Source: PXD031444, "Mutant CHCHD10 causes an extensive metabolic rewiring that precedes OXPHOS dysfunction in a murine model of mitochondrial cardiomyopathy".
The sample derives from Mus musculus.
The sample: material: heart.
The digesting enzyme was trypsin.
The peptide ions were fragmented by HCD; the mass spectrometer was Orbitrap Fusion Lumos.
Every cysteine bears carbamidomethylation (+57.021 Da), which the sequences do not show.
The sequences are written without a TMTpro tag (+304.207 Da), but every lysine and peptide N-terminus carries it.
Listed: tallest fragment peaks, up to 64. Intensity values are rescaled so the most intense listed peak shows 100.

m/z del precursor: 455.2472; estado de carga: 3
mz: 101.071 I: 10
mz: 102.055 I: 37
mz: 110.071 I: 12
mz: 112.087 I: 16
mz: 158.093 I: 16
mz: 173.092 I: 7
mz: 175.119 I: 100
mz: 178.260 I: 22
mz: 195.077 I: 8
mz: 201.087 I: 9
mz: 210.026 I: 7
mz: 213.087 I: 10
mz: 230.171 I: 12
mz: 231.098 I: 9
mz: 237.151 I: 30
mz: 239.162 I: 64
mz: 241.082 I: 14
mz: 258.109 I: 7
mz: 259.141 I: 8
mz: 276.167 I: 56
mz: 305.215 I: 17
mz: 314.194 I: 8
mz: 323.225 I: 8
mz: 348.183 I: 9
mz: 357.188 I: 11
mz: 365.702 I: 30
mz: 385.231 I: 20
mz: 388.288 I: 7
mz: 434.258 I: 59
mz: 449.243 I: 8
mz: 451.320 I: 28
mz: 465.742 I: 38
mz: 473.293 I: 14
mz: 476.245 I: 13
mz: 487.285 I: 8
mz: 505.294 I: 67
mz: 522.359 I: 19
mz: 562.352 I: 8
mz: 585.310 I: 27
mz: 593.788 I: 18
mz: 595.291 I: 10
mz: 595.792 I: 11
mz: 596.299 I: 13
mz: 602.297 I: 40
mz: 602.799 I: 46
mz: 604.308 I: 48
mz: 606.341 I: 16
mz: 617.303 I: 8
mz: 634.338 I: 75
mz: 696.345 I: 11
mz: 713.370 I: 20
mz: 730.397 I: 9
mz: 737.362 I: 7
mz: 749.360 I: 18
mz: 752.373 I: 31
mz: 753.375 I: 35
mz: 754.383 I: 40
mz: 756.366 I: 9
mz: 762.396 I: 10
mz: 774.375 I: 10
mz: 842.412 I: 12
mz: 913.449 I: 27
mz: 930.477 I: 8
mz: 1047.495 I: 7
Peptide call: EAEQEAARR (99%)
Mods: only the fixed ones; Formula: C49[13C]7H95N17[15N]2O20; Calculated mass: 1362.7176 Da; Species: Mus musculus; Observed mass: 1362.720 Da
Peak annotations:
mz: 101.071 I: 10 ann: immonium Q
mz: 102.055 I: 37 ann: immonium E
mz: 110.071 I: 12 ann: n/a
mz: 112.087 I: 16 ann: immonium R-NH3
mz: 158.093 I: 16 ann: y1-NH3
mz: 173.092 I: 7 ann: int. AE-CO
mz: 175.119 I: 100 ann: y1
mz: 178.260 I: 22 ann: n/a
mz: 195.077 I: 8 ann: n/a
mz: 201.087 I: 9 ann: int. AE
mz: 210.026 I: 7 ann: n/a
mz: 213.087 I: 10 ann: n/a
mz: 230.171 I: 12 ann: n/a
mz: 231.098 I: 9 ann: n/a
mz: 237.151 I: 30 ann: y4^2+
mz: 239.162 I: 64 ann: n/a
mz: 241.082 I: 14 ann: n/a
mz: 258.109 I: 7 ann: int. EQ
mz: 259.141 I: 8 ann: n/a
mz: 276.167 I: 56 ann: n/a
mz: 305.215 I: 17 ann: intact tag
mz: 314.194 I: 8 ann: y2-NH3
mz: 323.225 I: 8 ann: n/a
mz: 348.183 I: 9 ann: n/a
mz: 357.188 I: 11 ann: y6-NH3^2+
mz: 365.702 I: 30 ann: y6^2+
mz: 385.231 I: 20 ann: y3-NH3
mz: 388.288 I: 7 ann: n/a
mz: 434.258 I: 59 ann: b1
mz: 449.243 I: 8 ann: precursor-H2O^3+
mz: 451.320 I: 28 ann: n/a
mz: 465.742 I: 38 ann: y8^2+
mz: 473.293 I: 14 ann: y4
mz: 476.245 I: 13 ann: n/a
mz: 487.285 I: 8 ann: b2-H2O
mz: 505.294 I: 67 ann: b2
mz: 522.359 I: 19 ann: n/a
mz: 562.352 I: 8 ann: n/a
mz: 585.310 I: 27 ann: y5-NH3
mz: 593.788 I: 18 ann: n/a
mz: 595.291 I: 10 ann: n/a
mz: 595.792 I: 11 ann: n/a
mz: 596.299 I: 13 ann: n/a
mz: 602.297 I: 40 ann: n/a
mz: 602.799 I: 46 ann: n/a
mz: 604.308 I: 48 ann: n/a
mz: 606.341 I: 16 ann: a3
mz: 617.303 I: 8 ann: n/a
mz: 634.338 I: 75 ann: b3
mz: 696.345 I: 11 ann: n/a
mz: 713.370 I: 20 ann: y6-NH3
mz: 730.397 I: 9 ann: y6
mz: 737.362 I: 7 ann: n/a
mz: 749.360 I: 18 ann: n/a
mz: 752.373 I: 31 ann: n/a
mz: 753.375 I: 35 ann: n/a
mz: 754.383 I: 40 ann: n/a
mz: 756.366 I: 9 ann: n/a
mz: 762.396 I: 10 ann: b4
mz: 774.375 I: 10 ann: n/a
mz: 842.412 I: 12 ann: y7-NH3
mz: 913.449 I: 27 ann: y8-NH3
mz: 930.477 I: 8 ann: y8
mz: 1047.495 I: 7 ann: n/a